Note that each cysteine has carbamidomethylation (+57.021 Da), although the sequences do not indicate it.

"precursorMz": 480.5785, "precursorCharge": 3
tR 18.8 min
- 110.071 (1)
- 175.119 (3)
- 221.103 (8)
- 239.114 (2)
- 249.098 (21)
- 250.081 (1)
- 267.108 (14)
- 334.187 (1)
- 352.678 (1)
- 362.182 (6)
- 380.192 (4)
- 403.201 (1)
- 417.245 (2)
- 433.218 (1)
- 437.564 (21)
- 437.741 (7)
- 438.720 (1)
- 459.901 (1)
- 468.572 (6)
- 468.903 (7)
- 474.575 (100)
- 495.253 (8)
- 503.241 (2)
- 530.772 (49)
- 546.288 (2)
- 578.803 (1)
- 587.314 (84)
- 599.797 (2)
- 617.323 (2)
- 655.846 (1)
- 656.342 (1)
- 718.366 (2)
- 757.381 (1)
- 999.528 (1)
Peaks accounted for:
- y1 +R, 175.119
- y3 +LE, 417.245
- y4 +E, 546.288
- y5 +A, 617.323
- y6 +T, 718.366
- y7²⁺ +R, 437.741
- y8²⁺ +D, 495.253
- y9²⁺ +A, 530.772
- y10²⁺ +L, 587.314
- y11²⁺ +H, 655.846
- y11³⁺, 437.564
- b2 +EH, 267.108
- b3 +L, 380.192
- y10-NH3²⁺, 578.803
- b2-H2O, 249.098
- b3-H2O, 362.182
- b4-H2O, 433.218
- b6-H2O²⁺, 352.678
- b7-H2O²⁺, 403.201
- b8-H2O²⁺, 438.720
- b9-H2O²⁺, 503.241
- a2, 239.114
- precursor-H2O³⁺, 474.575
- immonium H, 110.071
- y11²⁺ M+1, 656.342
Putative peptide: EHLADRTAELER (firm, 99%)
Mods: none; Elemental formula: C59H98N20O22; Theoretical neutral mass: 1438.7165 Da; Error: -1.9 ppm; Cleavages seen: 10 of 11; Stretches of unproven order: L10-E11

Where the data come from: Conditions of this sample: run type: standard. The fragmentation method was HCD. The peptides are synthetic standards.